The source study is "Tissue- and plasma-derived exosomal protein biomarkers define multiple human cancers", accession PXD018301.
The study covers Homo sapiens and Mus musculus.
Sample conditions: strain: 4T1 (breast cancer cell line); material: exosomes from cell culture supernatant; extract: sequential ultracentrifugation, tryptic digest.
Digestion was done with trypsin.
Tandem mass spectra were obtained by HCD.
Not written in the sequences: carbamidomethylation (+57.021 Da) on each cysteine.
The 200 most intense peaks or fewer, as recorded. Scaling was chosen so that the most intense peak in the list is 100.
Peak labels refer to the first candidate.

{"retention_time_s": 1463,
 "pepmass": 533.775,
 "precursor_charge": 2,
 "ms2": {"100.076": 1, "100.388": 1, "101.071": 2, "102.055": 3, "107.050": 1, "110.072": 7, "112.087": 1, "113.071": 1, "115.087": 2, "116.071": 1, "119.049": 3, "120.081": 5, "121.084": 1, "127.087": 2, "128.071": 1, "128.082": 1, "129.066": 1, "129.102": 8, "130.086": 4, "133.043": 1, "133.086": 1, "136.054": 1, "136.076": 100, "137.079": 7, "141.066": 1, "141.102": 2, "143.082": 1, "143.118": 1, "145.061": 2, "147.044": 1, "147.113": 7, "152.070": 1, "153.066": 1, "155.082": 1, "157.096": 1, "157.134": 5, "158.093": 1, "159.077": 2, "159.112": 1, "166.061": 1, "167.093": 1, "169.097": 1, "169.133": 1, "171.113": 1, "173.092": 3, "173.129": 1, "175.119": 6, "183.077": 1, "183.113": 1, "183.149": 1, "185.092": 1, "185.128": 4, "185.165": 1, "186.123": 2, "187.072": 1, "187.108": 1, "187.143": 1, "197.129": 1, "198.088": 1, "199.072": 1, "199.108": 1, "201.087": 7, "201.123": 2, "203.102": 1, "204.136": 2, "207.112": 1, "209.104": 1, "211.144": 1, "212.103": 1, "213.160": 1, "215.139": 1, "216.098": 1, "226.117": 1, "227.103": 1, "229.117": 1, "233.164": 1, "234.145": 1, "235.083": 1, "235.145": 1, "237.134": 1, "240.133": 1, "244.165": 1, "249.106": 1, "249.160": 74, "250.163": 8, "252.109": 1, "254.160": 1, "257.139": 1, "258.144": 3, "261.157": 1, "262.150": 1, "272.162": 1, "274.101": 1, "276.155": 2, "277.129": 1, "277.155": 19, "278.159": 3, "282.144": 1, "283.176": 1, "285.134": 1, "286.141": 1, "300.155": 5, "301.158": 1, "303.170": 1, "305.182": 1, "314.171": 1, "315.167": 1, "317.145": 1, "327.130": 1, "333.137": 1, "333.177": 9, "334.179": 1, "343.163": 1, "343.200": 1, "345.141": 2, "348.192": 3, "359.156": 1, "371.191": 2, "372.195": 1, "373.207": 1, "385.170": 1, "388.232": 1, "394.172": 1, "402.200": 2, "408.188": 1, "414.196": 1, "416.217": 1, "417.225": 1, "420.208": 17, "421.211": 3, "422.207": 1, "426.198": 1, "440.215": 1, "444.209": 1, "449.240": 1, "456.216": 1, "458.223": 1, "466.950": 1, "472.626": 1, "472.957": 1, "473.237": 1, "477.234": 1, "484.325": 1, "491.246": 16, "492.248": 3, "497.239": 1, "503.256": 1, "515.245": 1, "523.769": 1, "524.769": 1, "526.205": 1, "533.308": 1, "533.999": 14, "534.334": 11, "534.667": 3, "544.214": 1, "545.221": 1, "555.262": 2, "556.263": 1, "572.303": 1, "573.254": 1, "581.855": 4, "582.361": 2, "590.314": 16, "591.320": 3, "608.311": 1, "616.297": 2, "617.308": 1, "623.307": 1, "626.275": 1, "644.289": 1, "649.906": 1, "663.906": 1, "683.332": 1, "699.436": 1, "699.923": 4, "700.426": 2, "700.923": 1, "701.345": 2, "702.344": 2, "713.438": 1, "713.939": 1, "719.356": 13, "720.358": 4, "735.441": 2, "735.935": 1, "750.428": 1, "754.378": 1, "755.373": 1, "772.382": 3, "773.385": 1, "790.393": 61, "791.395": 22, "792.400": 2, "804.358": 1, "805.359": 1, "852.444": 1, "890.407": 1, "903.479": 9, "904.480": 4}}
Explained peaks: 136.076 = immonium Y, 249.160 = a2, 790.393 = y8, 791.395 = y8 iso1, 277.155 = b2, 420.208 = y4, 590.314 = y6, 491.246 = y5, 719.356 = y7, 903.479 = y9, 333.177 = y3, 129.102 = y1-H2O, 250.163 = a2 iso1, 147.113 = y1, 137.079 = immonium Y iso1, 201.087 = internal AE, 300.155 = internal AEV, 157.134 = internal LA-CO, 185.128 = internal LA, 130.086 = y1-NH3, 904.480 = y9 iso1, 720.358 = y7 iso1, 591.320 = y6 iso1, 258.144 = y2-H2O, 492.248 = y5 iso1, 772.382 = y8-H2O, 348.192 = b3, 173.092 = internal AE-CO, 102.055 = immonium E, 278.159 = b2 iso1, 421.211 = y4 iso1, 276.155 = y2, 345.141 = internal ASGE, 701.345 = y7-H2O, 371.191 = internal AEVA, 792.400 = y8 iso2, 201.123 = internal EV-CO, 402.200 = y4-H2O, 702.344 = y7-H2O iso1, 145.061 = internal SG, 159.077 = internal AS, 187.072 = internal GE, 274.101 = internal SGE, 314.171 = internal LAE, 171.113 = internal VA, 143.118 = internal VA-CO, 473.237 = y5-H2O, 229.117 = internal EV, 334.179 = y3 iso1, 315.167 = y3-H2O, 216.098 = internal ASG, 301.158 = internal AEV iso1, 282.144 = internal AEV-H2O, 183.077 = internal AE-H2O, 198.088 = internal ASG-H2O, 773.385 = y8-H2O iso1, 524.769 = precursor-H2O++, 141.066 = internal AS-H2O, 477.234 = b4, 572.303 = y6-H2O, 449.240 = a4, 372.195 = internal AEVA iso1
ID: YLAEVASGEK
Assignment confidence: 0.99
Mods: none
Chemical formula: C47H75N11O17
Bonds covered: 9 of 9
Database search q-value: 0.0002